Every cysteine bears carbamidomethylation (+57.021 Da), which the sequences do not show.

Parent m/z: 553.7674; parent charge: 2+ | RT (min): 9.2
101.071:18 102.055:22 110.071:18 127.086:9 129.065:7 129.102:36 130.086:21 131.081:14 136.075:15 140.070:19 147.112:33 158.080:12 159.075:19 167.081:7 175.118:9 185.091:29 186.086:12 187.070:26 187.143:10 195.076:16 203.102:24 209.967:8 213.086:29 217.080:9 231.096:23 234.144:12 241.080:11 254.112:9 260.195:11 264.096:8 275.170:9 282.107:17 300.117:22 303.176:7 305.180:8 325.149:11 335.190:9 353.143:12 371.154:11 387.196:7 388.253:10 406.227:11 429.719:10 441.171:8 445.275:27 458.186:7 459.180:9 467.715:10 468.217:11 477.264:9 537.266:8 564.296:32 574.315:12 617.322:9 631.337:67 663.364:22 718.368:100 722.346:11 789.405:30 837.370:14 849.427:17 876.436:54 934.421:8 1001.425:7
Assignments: 147.112: y1; 260.195: y2; 388.253: y4; 445.275: y5; 574.315: y6; 631.337: y7; 718.368: y8; 789.405: y9; 876.436: y10; 231.096: b2; 129.102: y1-H2O; 130.086: y1-NH3; 429.719: y10-H2O^2+; 213.086: b2-H2O; 300.117: b3-H2O; 371.154: b4-H2O; 458.186: b5-H2O; 102.055: a1; 203.102: a2; 101.071: int(GA-CO); 129.065: int(GA); 131.081: int(SA-CO); 159.075: int(SA); 186.086: int(GGA); 187.070: int(GE)
Interpretation: ETSASGEGGAIK
Certainty: near certain, 99%
Elemental formula: C44H75N13O20
Calculated monoisotopic mass: 1105.5251 Da
Backbone bonds with an ion: 9 of 11
Protein: Sorbitol dehydrogenase (LOC116290256, A0A6P8HKA1)
Residues: 333-344
Precursor neutral mass: 1105.520 Da

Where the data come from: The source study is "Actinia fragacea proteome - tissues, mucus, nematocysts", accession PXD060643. Taxon: Actinia fragacea. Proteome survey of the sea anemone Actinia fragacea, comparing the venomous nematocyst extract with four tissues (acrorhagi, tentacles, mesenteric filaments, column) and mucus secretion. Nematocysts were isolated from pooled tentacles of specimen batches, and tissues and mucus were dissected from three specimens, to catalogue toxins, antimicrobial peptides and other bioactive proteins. Cleavage enzyme: trypsin. How were the spectra acquired? On Q Exactive HF, using HCD.